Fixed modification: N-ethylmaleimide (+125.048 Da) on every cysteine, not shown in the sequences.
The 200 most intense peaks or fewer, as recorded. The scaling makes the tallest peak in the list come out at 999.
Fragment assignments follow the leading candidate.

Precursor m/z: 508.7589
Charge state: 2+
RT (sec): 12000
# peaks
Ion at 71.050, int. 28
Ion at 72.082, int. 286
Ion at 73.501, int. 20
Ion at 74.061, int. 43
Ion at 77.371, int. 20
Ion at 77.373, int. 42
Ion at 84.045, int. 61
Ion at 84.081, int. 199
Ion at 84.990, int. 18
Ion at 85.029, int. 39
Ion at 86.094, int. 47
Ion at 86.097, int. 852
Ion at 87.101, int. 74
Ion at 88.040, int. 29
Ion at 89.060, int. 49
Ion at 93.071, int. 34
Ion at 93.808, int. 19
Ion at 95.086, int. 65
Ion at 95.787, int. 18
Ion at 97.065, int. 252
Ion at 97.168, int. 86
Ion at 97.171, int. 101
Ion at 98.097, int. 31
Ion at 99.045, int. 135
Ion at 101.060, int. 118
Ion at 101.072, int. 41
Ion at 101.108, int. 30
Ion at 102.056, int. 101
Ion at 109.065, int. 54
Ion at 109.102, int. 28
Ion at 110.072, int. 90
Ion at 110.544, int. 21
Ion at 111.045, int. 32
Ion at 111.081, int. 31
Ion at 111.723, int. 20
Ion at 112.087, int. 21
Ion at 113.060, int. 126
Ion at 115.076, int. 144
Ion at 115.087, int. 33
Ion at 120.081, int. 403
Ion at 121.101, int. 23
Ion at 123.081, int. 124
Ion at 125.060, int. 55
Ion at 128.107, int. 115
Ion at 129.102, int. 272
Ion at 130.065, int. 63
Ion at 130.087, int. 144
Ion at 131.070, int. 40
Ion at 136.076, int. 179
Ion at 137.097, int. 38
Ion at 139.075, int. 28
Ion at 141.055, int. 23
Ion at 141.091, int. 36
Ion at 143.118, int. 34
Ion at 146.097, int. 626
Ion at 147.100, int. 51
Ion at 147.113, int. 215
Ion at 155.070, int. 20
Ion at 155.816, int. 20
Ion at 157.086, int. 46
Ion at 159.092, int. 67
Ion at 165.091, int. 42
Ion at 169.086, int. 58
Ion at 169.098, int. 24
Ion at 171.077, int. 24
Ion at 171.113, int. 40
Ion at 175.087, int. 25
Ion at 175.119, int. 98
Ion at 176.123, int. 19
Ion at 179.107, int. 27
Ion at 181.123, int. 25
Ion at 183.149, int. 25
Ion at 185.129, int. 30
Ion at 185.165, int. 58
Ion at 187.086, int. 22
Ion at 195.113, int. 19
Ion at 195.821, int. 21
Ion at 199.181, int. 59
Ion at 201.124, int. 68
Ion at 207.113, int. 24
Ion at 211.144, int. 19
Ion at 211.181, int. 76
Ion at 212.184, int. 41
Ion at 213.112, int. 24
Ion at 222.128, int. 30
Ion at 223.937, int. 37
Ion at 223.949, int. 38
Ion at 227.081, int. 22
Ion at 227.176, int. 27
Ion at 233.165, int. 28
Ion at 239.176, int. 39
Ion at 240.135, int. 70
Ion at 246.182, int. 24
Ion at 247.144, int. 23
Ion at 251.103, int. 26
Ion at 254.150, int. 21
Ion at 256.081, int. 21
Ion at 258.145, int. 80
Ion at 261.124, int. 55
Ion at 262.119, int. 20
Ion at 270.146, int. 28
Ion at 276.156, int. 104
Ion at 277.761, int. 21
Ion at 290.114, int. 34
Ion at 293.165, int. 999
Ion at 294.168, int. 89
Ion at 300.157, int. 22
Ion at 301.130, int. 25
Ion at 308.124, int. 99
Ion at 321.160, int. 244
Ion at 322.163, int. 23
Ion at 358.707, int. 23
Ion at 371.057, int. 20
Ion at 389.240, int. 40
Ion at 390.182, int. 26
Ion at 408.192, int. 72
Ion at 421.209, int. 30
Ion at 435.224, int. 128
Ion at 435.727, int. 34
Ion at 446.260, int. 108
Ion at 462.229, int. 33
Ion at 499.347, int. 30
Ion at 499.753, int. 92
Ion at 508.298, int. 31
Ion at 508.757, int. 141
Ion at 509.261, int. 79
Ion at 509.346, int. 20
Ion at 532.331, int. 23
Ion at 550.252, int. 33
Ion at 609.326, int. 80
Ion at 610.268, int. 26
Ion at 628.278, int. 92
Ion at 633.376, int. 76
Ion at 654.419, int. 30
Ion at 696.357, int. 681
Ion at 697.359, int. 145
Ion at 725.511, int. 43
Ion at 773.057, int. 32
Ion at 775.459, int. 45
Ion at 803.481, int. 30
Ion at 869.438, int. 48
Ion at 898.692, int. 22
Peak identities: -
Candidates: unknown

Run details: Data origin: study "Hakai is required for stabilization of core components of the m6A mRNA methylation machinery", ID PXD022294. Organism(s): Drosophila melanogaster. Sample conditions: strain: S2R+; material: cells; genotype: control knockdown (lacZ dsRNA). Protein digestion was performed with trypsin. Mass spectrometer Q Exactive Plus, fragmentation HCD.